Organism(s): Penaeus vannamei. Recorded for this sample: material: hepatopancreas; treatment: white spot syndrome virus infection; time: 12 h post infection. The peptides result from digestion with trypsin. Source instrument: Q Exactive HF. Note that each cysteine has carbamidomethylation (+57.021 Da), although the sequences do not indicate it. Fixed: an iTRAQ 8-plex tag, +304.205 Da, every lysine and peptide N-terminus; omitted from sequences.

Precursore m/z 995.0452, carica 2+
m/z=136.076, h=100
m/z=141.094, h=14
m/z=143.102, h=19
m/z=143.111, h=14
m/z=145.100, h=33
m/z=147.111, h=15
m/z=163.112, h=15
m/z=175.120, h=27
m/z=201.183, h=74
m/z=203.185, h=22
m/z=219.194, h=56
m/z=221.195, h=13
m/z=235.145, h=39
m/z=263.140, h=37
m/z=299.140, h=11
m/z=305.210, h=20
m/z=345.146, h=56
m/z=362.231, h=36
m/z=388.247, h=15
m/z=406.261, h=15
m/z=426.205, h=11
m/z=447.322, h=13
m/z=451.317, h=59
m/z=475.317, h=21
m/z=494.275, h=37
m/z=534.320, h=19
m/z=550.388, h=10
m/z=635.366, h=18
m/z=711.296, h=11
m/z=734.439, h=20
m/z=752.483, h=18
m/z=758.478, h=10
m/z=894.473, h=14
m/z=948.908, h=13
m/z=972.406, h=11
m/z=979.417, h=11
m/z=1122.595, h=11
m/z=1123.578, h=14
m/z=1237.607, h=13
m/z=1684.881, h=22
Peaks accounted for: [(451.32, "y1"), (550.39, "y2"), (752.48, "y4"), (406.26, "b1"), (534.32, "b2"), (635.37, "b3"), (734.44, "b4"), (894.47, "b5"), (1237.61, "b8")]
Proposed peptides:
  TQTVCLDDTTVK, 99%
Modifications: only the fixed ones | Monoisotopic mass: 1988.0710 Da | Neutral mass: 1988.076 Da | Termini: one end was not made by the enzyme